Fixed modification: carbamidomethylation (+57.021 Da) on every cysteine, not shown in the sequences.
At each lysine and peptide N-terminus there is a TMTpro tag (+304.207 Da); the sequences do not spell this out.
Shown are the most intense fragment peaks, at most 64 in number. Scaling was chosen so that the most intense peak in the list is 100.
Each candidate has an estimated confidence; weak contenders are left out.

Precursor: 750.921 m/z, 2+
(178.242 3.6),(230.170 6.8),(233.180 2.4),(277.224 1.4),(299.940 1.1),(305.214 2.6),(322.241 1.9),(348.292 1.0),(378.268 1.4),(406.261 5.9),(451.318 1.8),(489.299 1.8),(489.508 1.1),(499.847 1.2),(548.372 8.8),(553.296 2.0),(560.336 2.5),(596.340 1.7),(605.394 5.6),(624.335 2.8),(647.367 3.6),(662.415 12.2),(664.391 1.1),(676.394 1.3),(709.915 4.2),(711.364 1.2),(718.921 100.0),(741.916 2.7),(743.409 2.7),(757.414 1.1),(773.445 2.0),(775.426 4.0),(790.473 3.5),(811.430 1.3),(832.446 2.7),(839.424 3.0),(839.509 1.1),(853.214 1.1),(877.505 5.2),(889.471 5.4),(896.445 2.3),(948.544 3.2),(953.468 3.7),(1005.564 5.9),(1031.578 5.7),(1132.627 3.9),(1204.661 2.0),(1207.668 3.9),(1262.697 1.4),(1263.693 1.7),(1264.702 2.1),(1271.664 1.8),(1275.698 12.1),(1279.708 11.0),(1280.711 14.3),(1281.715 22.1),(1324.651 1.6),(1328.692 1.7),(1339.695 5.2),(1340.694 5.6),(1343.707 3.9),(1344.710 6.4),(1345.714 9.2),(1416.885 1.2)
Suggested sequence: TM[+15.9949]ASQGGPK [near certain]
Chemical formula: C51[13C]14H111N13[15N]4O20S
Calculated monoisotopic mass: 1499.8263 Da
Bond coverage: 8 of 8
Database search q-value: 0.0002
Protein match: Conserved oligomeric Golgi complex subunit 3 (COG3, Q96JB2)
Protein positions: 724-732
Protein's organism: Homo sapiens
Stretches of unproven order: none
Peak labels:
(178.242 3.6) [?],(230.170 6.8) [?],(233.180 2.4) [?],(277.224 1.4) [?],(299.940 1.1) [?],(305.214 2.6) [tag ion],(322.241 1.9) [?],(348.292 1.0) [?],(378.268 1.4) [a1],(406.261 5.9) [b1],(451.318 1.8) [y1],(489.299 1.8) [b2-CH4SO],(489.508 1.1) [?],(499.847 1.2) [?],(548.372 8.8) [y2],(553.296 2.0) [b2],(560.336 2.5) [b3-CH4SO],(596.340 1.7) [a3],(605.394 5.6) [y3],(624.335 2.8) [b3],(647.367 3.6) [b4-CH4SO],(662.415 12.2) [y4],(664.391 1.1) [?],(676.394 1.3) [?],(709.915 4.2) [?],(711.364 1.2) [b4],(718.921 100.0) [precursor-CH4SO++],(741.916 2.7) [precursor-H2O++],(743.409 2.7) [?],(757.414 1.1) [?],(773.445 2.0) [y5-NH3],(775.426 4.0) [b5-CH4SO],(790.473 3.5) [y5],(811.430 1.3) [a5],(832.446 2.7) [b6-CH4SO],(839.424 3.0) [b5],(839.509 1.1) [?],(853.214 1.1) [?],(877.505 5.2) [y6],(889.471 5.4) [b7-CH4SO],(896.445 2.3) [b6],(948.544 3.2) [y7],(953.468 3.7) [b7],(1005.564 5.9) [?],(1031.578 5.7) [y8-CH4SO],(1132.627 3.9) [?],(1204.661 2.0) [?],(1207.668 3.9) [?],(1262.697 1.4) [?],(1263.693 1.7) [?],(1264.702 2.1) [?],(1271.664 1.8) [?],(1275.698 12.1) [?],(1279.708 11.0) [?],(1280.711 14.3) [?],(1281.715 22.1) [?],(1324.651 1.6) [?],(1328.692 1.7) [?],(1339.695 5.2) [?],(1340.694 5.6) [?],(1343.707 3.9) [?],(1344.710 6.4) [?],(1345.714 9.2) [?],(1416.885 1.2) [?]

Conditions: Species sampled: Homo sapiens. The sample: strain: GSC456; material: glioblastoma stem cells; health: glioblastoma; fraction: 04. The peptides come from proteins digested with trypsin. The peptide ions were fragmented by HCD; the mass spectrometer was Orbitrap Fusion Lumos.